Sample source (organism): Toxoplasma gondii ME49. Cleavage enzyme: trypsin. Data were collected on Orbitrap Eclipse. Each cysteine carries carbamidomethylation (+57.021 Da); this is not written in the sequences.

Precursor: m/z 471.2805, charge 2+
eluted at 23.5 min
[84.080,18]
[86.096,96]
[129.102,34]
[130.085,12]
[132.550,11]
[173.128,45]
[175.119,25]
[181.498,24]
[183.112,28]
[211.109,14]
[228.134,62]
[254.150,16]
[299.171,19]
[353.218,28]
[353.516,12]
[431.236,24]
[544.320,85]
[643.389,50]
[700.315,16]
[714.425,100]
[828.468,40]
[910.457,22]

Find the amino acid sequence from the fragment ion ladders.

The neutral mass is 940.546 Da for the 2+ precursor at m/z 471.2805.

Series: y; read from: C-terminus; start: water plus a proton (19.018):
y1 175.119: +156.101 = R
y3 431.236: +256.117 = tentatively Q + Q
y4 544.320: +113.084 = L/I
y5 643.389: +99.069 = V
y6 714.425: +71.036 = A
y7 828.468: +114.043 = N
Beyond the last y ion, up to the whole peptide (MH+): 113.09 = L/I

b fragments, read from the N-terminus, starting with one proton (1.007):
b2 228.134: +227.127 = a gap, perhaps A + R, or L/I + N, or Q + V
b3 299.171: +71.037 = A

Together the steps give LNAVL[gap 256.117]R, with each open stretch written as its mass. L is written for L/I.

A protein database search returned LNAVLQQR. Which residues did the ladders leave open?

QQ accounts for the 256.117 gap (calc. 256.117).
The peptide's calculated mass is 940.545 Da.

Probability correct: 0.99
Peaks accounted for:
86.096 imm. L/I
175.119 y1
211.109 b2-NH3
228.134 b2
299.171 b3
431.236 y3
544.320 y4
643.389 y5
714.425 y6
828.468 y7